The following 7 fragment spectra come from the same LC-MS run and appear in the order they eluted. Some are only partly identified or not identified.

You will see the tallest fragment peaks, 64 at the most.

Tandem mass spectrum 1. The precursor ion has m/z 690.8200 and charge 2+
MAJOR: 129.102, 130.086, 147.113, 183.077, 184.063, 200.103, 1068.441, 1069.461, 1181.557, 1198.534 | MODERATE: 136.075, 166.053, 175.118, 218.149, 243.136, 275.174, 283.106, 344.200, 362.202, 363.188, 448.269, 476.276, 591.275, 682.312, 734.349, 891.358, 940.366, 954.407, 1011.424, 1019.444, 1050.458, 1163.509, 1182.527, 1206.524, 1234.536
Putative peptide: AQIGGPESEQSGAK with a sodium ion in place of a proton (+21.982 Da); the site is not settled
Assignment confidence: good
Interpreted peaks: 129.102 y1-H2O, 130.086 y1-NH3, 147.113 y1, 183.077 b2-NH3, 200.103 b2, 218.149 y2, 275.174 y3, 344.200 y4-H2O, 362.202 y4, 591.275 y12++, 682.312 p-NH3++, 954.407 y9, 1011.424 y10, 1019.444 b10, 1050.458 y11-H2O, 1068.441 y11, 1163.509 b12, 1181.557 y12, 1234.536 b13

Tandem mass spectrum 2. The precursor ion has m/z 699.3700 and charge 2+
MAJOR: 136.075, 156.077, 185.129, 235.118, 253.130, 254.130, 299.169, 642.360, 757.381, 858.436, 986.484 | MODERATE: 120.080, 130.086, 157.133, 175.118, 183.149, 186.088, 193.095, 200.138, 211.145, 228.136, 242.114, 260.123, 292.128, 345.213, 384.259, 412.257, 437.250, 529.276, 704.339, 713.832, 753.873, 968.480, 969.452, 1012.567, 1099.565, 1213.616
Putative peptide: IANLQTDLSD(-h2o)GLR
Assignment confidence: fair
Also possible: IANLQTDLS(-h2o)DGLR [speculative]
Interpreted peaks, assuming the first: 157.133 a2, 175.118 y1, 185.129 b2, 186.088 internal AN, 200.138 internal NL-CO, 228.136 internal NL, 299.169 b3, 384.259 a4, 412.257 b4, 529.276 y5, 642.360 y6, 757.381 y7, 858.436 y8, 968.480 y9-H2O, 969.452 y9-NH3, 986.484 y9, 1099.565 y10, 1213.616 y11

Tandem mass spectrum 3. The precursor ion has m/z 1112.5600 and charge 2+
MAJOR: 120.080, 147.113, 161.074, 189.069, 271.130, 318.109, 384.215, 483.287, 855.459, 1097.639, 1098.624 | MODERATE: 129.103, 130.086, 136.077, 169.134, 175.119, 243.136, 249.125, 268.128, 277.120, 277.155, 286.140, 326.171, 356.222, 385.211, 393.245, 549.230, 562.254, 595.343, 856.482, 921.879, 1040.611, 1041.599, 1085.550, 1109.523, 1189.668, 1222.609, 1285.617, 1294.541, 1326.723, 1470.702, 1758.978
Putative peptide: (fo)-EILVGDVGQTVDDPYTTFVK
Assignment confidence: tentative
Interpreted peaks: 120.080 Imm-F, 129.103 y1-H2O, 130.086 y1-NH3, 136.077 Imm-Y, 147.113 y1, 243.136 a2, 249.125 internal TF, 271.130 b2, 356.222 a3, 384.215 b3, 393.245 y3, 483.287 b4, 595.343 y5, 855.459 y7, 1285.617 y11, 1470.702 y13

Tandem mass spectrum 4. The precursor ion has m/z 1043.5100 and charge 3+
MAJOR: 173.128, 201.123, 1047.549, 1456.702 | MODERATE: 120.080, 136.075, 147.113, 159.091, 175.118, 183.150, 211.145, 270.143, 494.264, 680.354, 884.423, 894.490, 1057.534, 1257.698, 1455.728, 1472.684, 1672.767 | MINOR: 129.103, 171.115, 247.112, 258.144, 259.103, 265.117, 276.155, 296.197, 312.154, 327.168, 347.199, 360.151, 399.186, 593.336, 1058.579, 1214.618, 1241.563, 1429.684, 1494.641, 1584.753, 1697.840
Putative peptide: TVSGN(deam)TVEFELHDLEPATEYTLSVFAEK via the M+1 peak
Assignment confidence: tentative
Also possible: TVSGNTVEFELHDLEPATEYTLSVFAEK via the M+2 peak [tentative]
Interpreted peaks, assuming the first: 120.080 Imm-F, 129.103 y1-H2O, 136.075 Imm-Y, 147.113 y1, 173.128 a2, 201.123 b2, 258.144 y2-H2O, 265.117 internal YT, 270.143 b3-H2O, 276.155 y2, 327.168 b4-H2O, 347.199 y3, 399.186 internal EPAT, 494.264 y4, 593.336 y5, 680.354 y6, 894.490 y8, 1455.728 y13, 1584.753 y14, 1672.767 b15, 1697.840 y15

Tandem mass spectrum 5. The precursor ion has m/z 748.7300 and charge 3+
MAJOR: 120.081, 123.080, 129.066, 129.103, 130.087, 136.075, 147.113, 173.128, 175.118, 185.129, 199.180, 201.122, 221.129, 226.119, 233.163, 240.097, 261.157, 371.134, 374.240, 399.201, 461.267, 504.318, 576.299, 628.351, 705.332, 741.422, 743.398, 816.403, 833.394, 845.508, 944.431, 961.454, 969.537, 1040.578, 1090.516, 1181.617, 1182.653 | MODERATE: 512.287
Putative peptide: KTPMGIILDALEQQEDSINK via the M+1 peak
Assignment confidence: firm
Interpreted peaks: 129.103 y1-H2O, 130.087 y1-NH3, 147.113 y1, 173.128 internal SI-CO, 185.129 internal AL, 201.122 internal SI, 261.157 y2, 374.240 y3, 461.267 y4, 512.287 b10-NH3++, 576.299 y5, 628.351 b6, 705.332 y6, 741.422 b7, 833.394 y7, 944.431 y8-NH3, 961.454 y8, 969.537 b9, 1040.578 b10, 1090.516 y9

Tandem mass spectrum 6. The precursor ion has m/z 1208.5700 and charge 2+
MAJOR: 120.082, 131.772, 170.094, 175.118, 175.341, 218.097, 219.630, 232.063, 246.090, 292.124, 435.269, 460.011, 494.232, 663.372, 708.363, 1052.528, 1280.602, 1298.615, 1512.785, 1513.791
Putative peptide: NMVDSGDAITIENSFLTLGFDR via the M+1 peak
Assignment confidence: fair
Also possible: N(deam)MVDSGDAITIENSFLTLGFDR [speculative]
Interpreted peaks, assuming the first: 120.082 Imm-F, 175.118 y1, 218.097 a2, 246.090 b2, 494.232 y4, 708.363 y6, 1280.602 y11-H2O, 1298.615 y11, 1512.785 y13, 1513.791 y13 iso1

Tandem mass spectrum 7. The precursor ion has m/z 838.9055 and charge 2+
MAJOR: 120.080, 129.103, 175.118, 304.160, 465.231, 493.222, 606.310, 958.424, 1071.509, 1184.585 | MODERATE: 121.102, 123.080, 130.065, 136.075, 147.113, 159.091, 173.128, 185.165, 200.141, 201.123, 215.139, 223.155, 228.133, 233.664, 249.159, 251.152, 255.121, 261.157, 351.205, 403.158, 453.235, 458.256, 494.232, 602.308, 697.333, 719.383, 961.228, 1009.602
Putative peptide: C(pyrocam)VLHLLTYFQDER
Assignment confidence: speculative
Interpreted peaks: 120.080 Imm-F, 136.075 Imm-Y, 175.118 y1, 215.139 internal LT, 223.155 internal LH-CO, 251.152 internal LH, 304.160 y2, 493.222 b4, 606.310 b5, 719.383 b6, 958.424 y7, 1071.509 y8, 1184.585 y9

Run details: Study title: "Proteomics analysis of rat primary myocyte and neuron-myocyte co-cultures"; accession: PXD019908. Species: Rattus norvegicus. The study asks how sympathetic neurons affect cardiomyocyte network dynamics and conduction, using neonatal rat cardiomyocyte monocultures and sympathetic stellate neuron–cardiomyocyte co-cultures. Label-free proteomics compared co-cultures with myocyte monocultures. Only the co-culture runs are in this set. The enzyme used for digestion was trypsin. Mass spectrometer used: Q Exactive.